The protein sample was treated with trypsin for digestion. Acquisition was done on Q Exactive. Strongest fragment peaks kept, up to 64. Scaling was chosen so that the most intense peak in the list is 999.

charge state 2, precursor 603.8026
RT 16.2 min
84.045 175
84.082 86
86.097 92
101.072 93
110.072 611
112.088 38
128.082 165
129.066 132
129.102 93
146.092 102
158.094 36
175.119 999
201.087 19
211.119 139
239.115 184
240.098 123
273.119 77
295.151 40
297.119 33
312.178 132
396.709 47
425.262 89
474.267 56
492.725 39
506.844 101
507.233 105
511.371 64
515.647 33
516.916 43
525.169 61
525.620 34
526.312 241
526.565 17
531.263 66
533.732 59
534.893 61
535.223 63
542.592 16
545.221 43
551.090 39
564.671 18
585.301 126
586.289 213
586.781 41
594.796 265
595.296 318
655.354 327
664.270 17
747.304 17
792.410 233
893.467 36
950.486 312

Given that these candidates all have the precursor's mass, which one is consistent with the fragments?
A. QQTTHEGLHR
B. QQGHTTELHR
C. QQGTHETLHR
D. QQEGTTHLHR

Option C. The b and y ion matches total 4 for A, 6 for B, 9 for C and 4 for D.

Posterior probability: 99%
Marked peaks:
* 175.119 = y1
* 312.178 = y2
* 425.262 = y3
* 526.312 = y4
* 655.354 = y5
* 792.410 = y6
* 396.709 = y6^2+
* 893.467 = y7
* 950.486 = y8
* 158.094 = y1-NH3
* 295.151 = y2-NH3
* 531.263 = y9-NH3^2+
* 239.115 = b2-H2O
* 240.098 = b2-NH3
* 297.119 = b3-NH3
* 535.223 = b5-NH3
* 664.270 = b6-NH3
* 101.072 = a1
* 594.796 = prec-H2O^2+
* 595.296 = prec-NH3^2+
* 84.045 = immonium E-H2O
* 86.097 = immonium L/I
* 110.072 = immonium H
* 112.088 = immonium R-NH3